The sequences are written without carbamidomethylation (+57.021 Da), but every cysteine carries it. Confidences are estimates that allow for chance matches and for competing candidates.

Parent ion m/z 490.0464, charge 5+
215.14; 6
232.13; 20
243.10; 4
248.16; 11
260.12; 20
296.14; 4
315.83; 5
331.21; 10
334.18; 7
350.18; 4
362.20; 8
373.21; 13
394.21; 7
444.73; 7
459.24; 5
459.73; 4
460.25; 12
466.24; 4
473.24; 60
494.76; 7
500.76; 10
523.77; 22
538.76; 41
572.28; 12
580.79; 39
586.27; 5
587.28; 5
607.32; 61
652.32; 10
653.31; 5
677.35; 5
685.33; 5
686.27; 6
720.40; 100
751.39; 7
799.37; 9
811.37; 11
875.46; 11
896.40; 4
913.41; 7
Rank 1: TGHGIWVHGMPLNGDRNELNTK
How sure: 0.99
Mods: none
Chemical formula: C105H164N34O32S
Calculated monoisotopic mass: 2445.1972 Da
Bonds covered: 12 of 21
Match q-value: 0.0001
Residues the ladder does not order: T1-H3, G4-I5, G14-L19, T21-K22
Fragment assignments:
  248.16 y2
  296.14 b3
  315.83 b9^3
  362.20 y3
  444.73 b8^2
  466.24 b5
  473.24 b9^2
  523.77 y9^2
  538.76 b10^2
  572.28 y10-NH3^2
  580.79 y10^2
  587.28 b11^2
  652.32 b6
  677.35 y12-NH3^2
  751.39 b7

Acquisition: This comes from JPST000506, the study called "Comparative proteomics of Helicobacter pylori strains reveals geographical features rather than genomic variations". Sample conditions: organism: Helicobacter pylori. Digestion was done with trypsin.